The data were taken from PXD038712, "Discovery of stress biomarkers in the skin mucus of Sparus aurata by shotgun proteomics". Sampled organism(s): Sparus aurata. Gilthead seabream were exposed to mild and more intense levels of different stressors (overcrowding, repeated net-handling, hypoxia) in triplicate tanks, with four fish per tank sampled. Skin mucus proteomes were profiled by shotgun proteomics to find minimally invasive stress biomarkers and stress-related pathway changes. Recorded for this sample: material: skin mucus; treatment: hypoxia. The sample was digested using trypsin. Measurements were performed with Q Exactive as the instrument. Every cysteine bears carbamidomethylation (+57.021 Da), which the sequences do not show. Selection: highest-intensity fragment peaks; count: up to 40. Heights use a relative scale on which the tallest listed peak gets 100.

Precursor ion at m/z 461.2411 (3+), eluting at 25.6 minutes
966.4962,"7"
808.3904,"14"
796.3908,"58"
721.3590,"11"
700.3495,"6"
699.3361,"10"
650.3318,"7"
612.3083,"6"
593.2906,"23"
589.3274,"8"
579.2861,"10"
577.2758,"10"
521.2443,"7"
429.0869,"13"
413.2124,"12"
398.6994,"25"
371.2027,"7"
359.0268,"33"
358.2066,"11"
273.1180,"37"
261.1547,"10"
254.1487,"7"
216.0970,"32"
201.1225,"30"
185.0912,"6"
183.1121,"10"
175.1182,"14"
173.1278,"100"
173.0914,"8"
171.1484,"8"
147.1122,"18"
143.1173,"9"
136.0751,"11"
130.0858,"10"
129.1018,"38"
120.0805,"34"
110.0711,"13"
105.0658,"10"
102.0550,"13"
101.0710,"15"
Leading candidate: SLSQGIPSAQHEK
Estimated probability: 0.99
PTMs: none; Formula: C58H96N18O21; Precursor error: +1.2 ppm; Backbone bonds with an ion: 7 of 12; Source protein: Very long-chain specific acyl-CoA dehydrogenase, mitochondrial (ACADVL, A0A671WET0); Protein positions: 593-605; Stretches of unproven order: S1-L2, S3-Q4, G5-I6, A9-Q10, H11-E12
Peak annotations: 173.1278 [a2], 796.3908 [y7], 129.1018 [y1-H2O], 273.1180 [int. SQG], 216.0970 [int. SQ], 201.1225 [b2], 398.6994 [y7++], 147.1122 [y1], 101.0710 [Imm-Q], 102.0550 [Imm-E], 110.0711 [Imm-H], 413.2124 [y3], 183.1121 [b2-H2O], 699.3361 [y6], 130.0858 [y1-NH3], 966.4962 [y9], 521.2443 [int. PSAQH], 612.3083 [y5], 185.0912 [int. PS]